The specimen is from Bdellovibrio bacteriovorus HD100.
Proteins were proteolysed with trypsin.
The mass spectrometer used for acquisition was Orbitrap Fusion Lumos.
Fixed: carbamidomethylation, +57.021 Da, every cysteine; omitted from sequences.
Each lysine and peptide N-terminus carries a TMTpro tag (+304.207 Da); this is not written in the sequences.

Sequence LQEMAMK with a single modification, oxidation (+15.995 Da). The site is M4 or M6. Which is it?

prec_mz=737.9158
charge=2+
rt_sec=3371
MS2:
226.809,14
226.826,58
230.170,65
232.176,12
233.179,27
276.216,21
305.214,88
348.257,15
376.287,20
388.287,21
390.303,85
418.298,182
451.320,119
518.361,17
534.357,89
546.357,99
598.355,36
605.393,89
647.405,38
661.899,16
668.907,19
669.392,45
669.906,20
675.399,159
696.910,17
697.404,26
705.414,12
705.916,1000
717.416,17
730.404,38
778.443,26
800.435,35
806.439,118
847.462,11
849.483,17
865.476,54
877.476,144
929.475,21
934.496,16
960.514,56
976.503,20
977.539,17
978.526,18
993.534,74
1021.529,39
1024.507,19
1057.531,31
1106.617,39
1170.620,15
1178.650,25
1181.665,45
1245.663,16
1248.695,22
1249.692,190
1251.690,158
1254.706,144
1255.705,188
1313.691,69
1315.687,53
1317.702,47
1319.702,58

Judged by y3 at 669.392, b4 at 806.439 and b5 at 877.476, the fit is to M6 and not to M4. Answer: M6 (LQEMAM(+15.99)K).

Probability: 99%
Ion assignments: 705.916 p-CH4SO 2+; 418.298 b1; 675.399 b3; 877.476 b5; 451.320 y1; 806.439 b4; 546.357 b2; 605.393 y3-CH4SO; 534.357 y2-CH4SO; 305.214 whole tag; 390.303 a1; 993.534 y6-CH4SO; 960.514 b6-CH4SO; 865.476 y5-CH4SO; 669.392 y3; 647.405 a3; 598.355 y2; 800.435 y4; 1057.531 y6; 778.443 a4; 929.475 y5; 1024.507 b6; 849.483 a5; 518.361 a2